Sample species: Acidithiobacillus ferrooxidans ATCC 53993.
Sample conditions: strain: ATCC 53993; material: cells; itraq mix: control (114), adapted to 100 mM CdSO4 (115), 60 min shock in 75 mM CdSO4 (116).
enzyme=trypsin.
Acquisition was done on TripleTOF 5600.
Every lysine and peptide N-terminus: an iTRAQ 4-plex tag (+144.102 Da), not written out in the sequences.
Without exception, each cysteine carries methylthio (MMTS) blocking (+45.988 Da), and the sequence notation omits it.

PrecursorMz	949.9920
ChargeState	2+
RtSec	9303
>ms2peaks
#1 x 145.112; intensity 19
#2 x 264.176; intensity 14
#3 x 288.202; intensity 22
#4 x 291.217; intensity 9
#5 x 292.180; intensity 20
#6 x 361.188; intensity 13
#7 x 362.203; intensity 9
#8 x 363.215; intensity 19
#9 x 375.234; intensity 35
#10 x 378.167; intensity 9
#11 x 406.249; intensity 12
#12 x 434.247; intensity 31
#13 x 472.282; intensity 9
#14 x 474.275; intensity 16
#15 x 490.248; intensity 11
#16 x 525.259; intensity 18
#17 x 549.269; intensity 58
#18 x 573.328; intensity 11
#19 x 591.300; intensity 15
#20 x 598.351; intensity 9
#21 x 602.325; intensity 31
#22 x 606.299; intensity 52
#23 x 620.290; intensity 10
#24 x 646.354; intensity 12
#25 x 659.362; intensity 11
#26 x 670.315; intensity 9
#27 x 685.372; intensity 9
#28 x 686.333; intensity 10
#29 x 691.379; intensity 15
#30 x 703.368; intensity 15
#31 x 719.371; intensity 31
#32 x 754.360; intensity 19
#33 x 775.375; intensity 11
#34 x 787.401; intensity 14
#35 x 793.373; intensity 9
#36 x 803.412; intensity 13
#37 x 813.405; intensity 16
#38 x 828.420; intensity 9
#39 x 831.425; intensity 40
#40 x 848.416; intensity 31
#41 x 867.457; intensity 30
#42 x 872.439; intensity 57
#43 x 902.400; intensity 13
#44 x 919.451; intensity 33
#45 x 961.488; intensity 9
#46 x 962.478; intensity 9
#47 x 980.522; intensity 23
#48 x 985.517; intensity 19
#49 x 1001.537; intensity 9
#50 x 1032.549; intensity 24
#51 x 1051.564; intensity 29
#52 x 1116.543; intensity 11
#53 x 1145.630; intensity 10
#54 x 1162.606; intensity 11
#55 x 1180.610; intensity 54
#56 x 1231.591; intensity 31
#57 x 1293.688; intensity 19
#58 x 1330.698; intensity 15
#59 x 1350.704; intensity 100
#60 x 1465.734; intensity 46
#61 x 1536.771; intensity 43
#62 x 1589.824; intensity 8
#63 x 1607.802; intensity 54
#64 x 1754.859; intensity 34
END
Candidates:
* FAADGIEAIIYTDISR: 0.99
Mods: only the fixed ones
Elemental formula: C83[13C]3H135N20[15N]O27
Calculated mass: 1897.9907 Da
Error: -11.2 ppm
Share of listed intensity explained: 60%
Cleavages seen: 13 of 15
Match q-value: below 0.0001
Taxon: Acidithiobacillus ferrooxidans
Fragment assignments:
| m/z | ion |
|---|---|
| 264.176 | a1 |
| 292.180 | b1 |
| 363.215 | b2 |
| 375.234 | y3 |
| 406.249 | a3 |
| 434.247 | b3 |
| 490.248 | y4 |
| 549.269 | b4 |
| 591.300 | y5 |
| 606.299 | b5 |
| 691.379 | a6 |
| 719.371 | b6 |
| 754.360 | y6 |
| 848.416 | b7 |
| 867.457 | y7 |
| 919.451 | b8 |
| 980.522 | y8 |
| 1032.549 | b9 |
| 1051.564 | y9 |
| 1145.630 | b10 |
| 1162.606 | y10-H2O |
| 1180.610 | y10 |
| 1293.688 | y11 |
| 1350.704 | y12 |
| 1465.734 | y13 |
| 1536.771 | y14 |
| 1589.824 | y15-H2O |
| 1607.802 | y15 |